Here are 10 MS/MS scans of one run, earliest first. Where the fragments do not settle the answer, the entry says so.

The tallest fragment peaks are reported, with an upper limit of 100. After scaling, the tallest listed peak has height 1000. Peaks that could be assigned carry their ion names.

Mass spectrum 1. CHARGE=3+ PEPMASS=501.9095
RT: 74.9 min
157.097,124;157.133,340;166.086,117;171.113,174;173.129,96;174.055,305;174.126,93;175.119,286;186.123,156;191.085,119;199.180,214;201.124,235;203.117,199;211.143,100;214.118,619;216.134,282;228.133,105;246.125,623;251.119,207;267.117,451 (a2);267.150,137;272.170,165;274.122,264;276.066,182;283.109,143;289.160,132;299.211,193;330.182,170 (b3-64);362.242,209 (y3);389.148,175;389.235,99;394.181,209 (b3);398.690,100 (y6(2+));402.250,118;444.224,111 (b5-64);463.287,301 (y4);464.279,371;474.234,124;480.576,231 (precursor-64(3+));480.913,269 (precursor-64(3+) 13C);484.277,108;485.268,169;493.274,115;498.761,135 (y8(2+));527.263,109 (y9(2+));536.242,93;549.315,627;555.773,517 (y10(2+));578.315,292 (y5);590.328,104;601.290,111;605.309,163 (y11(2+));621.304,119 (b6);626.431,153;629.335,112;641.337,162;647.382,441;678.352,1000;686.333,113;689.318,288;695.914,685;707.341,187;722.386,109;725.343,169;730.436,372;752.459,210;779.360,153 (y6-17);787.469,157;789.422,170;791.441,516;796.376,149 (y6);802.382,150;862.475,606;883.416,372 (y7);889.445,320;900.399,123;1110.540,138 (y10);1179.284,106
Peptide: M(ox)FVGGLSW(diox)DTSKK [90%]
Matched intensity: 23%
Bonds covered: 9 of 12
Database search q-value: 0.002

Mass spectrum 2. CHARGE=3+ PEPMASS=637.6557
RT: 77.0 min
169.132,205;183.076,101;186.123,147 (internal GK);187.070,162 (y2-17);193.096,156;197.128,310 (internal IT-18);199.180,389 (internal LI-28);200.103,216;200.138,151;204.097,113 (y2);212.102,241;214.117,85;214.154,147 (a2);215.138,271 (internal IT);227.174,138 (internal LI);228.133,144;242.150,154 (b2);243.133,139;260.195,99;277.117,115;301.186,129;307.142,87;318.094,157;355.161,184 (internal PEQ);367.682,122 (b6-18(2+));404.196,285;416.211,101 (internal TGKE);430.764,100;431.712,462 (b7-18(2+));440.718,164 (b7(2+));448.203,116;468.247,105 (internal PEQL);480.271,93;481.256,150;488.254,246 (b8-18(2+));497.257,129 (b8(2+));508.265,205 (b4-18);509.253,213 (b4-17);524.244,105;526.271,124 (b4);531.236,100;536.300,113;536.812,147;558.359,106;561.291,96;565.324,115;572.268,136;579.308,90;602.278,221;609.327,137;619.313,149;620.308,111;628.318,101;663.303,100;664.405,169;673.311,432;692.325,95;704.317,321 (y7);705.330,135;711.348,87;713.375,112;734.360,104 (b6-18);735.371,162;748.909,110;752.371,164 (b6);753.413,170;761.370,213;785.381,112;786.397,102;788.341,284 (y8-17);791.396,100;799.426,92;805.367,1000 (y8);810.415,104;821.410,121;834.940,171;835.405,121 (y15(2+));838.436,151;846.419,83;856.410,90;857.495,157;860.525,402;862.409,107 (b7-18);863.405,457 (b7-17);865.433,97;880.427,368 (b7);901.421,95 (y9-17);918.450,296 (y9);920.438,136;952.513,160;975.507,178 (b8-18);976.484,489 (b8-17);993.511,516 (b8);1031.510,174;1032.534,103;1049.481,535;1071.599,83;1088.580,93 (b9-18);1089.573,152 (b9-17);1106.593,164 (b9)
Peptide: QLFHPEQLITGKEDAAN [99%]
Matched intensity: 49%
Bonds covered: 8 of 16
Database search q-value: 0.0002

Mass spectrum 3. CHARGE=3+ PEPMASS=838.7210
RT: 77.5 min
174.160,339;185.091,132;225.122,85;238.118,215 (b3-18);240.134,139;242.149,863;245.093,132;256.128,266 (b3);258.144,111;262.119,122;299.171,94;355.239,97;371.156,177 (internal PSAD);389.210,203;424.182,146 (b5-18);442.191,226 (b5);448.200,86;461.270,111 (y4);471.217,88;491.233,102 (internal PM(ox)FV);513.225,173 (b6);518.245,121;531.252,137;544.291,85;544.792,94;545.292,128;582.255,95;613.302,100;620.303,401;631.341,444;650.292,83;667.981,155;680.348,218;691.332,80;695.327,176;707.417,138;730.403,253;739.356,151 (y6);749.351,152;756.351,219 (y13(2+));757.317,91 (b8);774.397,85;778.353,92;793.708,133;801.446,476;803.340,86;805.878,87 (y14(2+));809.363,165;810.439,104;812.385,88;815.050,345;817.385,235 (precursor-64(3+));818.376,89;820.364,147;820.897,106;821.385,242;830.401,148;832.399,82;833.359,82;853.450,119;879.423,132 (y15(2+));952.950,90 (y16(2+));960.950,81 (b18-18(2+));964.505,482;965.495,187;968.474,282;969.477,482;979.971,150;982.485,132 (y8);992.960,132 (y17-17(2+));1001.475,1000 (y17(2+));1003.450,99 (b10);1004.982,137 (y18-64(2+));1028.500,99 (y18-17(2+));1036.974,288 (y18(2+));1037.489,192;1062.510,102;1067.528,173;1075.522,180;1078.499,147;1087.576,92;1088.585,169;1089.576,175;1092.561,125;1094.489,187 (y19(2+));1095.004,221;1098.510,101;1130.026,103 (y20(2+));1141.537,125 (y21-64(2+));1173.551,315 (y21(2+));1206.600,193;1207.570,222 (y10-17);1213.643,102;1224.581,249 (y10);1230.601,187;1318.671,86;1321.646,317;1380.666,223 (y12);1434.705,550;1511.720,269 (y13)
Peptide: APSADAPM(ox)FVMGVNQDKYDNSLK [98%]
Matched intensity: 32%
Bonds covered: 14 of 22
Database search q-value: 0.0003

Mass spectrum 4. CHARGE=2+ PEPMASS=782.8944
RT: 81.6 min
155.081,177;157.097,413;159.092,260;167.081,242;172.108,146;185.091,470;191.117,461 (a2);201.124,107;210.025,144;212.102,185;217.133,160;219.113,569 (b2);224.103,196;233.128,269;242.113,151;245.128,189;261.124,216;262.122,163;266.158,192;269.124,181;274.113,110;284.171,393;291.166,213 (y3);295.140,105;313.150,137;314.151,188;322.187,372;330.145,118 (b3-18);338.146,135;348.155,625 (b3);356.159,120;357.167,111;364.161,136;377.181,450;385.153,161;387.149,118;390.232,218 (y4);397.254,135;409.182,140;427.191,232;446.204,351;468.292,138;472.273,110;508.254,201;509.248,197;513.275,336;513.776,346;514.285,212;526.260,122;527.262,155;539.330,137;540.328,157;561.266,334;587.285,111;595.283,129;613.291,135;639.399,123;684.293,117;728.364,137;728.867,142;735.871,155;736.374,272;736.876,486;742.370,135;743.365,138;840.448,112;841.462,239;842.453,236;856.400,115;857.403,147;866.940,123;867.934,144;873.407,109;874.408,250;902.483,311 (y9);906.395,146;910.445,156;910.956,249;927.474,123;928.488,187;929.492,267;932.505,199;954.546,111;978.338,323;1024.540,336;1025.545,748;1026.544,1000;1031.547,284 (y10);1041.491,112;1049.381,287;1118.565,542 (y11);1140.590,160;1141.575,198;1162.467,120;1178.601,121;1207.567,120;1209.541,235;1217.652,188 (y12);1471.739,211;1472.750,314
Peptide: AFEVSEN(deam)GNLIVSGK [75%]; AFEVSENGN(deam)LIVSGK [15%]
Too few site-determining ions to place the modification firmly.

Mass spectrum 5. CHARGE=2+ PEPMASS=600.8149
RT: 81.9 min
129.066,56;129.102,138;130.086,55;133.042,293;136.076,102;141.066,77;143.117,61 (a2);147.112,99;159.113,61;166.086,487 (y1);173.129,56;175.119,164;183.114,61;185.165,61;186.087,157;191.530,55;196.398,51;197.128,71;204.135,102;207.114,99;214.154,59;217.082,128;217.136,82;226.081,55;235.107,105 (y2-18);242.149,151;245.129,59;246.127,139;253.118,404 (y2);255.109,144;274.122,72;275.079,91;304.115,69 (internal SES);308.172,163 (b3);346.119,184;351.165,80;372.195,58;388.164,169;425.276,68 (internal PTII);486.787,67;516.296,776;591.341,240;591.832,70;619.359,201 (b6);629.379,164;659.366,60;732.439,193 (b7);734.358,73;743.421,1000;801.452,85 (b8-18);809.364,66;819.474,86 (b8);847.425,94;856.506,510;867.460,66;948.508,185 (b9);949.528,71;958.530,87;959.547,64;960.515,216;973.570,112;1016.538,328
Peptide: GIHPTIISESF [99%]
Matched intensity: 22%
Bonds covered: 6 of 10
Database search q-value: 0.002

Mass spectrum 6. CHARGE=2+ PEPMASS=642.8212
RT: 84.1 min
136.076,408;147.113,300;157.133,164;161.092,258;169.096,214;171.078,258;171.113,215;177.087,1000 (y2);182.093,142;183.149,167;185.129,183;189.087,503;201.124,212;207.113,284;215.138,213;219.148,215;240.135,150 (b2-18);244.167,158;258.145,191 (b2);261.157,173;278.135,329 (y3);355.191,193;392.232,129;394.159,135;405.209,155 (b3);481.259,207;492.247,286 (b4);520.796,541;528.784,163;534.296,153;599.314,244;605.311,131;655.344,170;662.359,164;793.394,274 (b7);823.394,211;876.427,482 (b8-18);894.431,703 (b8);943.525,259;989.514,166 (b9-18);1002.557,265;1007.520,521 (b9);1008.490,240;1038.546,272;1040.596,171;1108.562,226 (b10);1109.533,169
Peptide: KEFSPFGTITSA [99%]
Matched intensity: 36%
Bonds covered: 7 of 11
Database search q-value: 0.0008

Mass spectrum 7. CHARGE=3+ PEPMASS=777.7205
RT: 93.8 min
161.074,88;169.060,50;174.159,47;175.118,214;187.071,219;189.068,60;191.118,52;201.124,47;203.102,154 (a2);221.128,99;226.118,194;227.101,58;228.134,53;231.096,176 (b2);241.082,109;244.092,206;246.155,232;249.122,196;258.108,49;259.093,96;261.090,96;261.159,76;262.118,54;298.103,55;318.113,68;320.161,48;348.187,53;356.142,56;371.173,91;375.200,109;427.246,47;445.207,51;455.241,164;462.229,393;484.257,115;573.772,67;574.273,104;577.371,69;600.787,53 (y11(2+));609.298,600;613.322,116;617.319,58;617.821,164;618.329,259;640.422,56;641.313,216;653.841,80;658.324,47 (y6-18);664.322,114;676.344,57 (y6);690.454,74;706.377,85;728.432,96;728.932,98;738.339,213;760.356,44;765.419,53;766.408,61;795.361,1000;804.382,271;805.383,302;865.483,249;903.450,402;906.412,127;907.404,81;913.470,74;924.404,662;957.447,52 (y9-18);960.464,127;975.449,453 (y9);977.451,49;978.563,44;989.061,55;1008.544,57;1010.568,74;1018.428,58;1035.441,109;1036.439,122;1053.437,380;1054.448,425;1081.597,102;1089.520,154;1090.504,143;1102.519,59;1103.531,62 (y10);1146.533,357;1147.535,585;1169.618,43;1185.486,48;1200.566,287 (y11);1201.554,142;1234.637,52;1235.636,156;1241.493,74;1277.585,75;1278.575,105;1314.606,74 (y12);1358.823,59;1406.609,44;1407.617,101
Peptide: TEAGVSIFLVNPQPSN(deam)GHFSTK [50%]

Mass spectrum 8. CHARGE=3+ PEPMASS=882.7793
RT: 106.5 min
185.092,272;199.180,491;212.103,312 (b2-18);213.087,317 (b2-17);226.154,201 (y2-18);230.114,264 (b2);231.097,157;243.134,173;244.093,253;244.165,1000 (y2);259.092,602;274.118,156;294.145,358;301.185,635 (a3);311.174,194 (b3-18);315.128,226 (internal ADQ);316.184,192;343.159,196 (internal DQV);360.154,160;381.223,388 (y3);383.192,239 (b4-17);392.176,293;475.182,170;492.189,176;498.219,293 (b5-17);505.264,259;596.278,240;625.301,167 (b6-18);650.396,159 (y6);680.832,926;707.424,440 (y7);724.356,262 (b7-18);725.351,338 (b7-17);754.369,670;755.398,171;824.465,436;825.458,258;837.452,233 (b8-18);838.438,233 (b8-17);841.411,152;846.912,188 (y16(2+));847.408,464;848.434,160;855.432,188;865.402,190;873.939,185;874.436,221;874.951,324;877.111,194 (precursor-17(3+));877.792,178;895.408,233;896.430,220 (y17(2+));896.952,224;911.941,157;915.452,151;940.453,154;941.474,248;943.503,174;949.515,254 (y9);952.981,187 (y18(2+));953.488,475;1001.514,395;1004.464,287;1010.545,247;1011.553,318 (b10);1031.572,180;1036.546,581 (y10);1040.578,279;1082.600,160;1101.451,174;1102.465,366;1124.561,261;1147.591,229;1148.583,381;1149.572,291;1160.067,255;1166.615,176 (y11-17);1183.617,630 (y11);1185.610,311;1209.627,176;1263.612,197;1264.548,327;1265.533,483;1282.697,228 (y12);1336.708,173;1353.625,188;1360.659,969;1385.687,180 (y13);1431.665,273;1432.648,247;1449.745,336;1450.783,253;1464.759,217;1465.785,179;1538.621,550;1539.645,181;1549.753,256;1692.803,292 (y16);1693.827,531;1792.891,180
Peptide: QTVADQVLVGSYCVFSNQGGLVHPK [99%]
Matched intensity: 32%
Bonds covered: 14 of 24
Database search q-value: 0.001

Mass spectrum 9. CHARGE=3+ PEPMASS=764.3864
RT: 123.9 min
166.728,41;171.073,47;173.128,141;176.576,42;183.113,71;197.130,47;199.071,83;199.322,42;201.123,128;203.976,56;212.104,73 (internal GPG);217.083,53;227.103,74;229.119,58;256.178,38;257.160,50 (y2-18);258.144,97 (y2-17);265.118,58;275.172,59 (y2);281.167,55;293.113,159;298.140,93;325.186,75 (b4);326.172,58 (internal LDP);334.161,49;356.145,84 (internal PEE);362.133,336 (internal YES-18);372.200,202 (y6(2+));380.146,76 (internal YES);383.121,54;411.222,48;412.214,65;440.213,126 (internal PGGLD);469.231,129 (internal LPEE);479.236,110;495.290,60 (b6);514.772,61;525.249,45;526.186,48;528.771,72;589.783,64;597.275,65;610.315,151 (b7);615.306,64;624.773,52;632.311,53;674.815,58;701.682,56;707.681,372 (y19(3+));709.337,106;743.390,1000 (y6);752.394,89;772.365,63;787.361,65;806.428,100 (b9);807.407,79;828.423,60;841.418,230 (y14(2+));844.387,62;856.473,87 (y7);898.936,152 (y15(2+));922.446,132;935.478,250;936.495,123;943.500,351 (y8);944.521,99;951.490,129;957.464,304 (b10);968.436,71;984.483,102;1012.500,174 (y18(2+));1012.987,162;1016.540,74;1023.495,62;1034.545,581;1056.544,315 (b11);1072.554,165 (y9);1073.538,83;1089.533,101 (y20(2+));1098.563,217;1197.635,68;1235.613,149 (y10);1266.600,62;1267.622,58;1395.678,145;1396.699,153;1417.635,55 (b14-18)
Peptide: LGPGGLDPVEVYESLPEELQK plus a sodium ion in place of a proton (+21.982 Da), site not determined [90%]

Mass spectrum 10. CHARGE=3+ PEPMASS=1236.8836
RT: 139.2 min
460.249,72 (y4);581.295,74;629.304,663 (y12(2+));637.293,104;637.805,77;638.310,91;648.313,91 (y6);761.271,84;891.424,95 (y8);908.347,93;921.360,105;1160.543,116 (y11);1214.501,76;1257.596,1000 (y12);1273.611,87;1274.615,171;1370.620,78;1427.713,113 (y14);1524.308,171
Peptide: AAGDDEAM(ox)FIDENFC(cam)TALEYGLPPTAGWGMGIDR with an M+2 precursor [55%]

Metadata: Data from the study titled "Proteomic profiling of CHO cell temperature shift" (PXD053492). Derived from Cricetulus griseus. Sample conditions: strain: CHO-K1 (monoclonal antibody producing); material: cells; medium: SFM-II; treatment: temperature shift to 31 °C. Proteins were proteolysed with trypsin. The instrument in this experiment was Orbitrap Eclipse; ions were fragmented by HCD.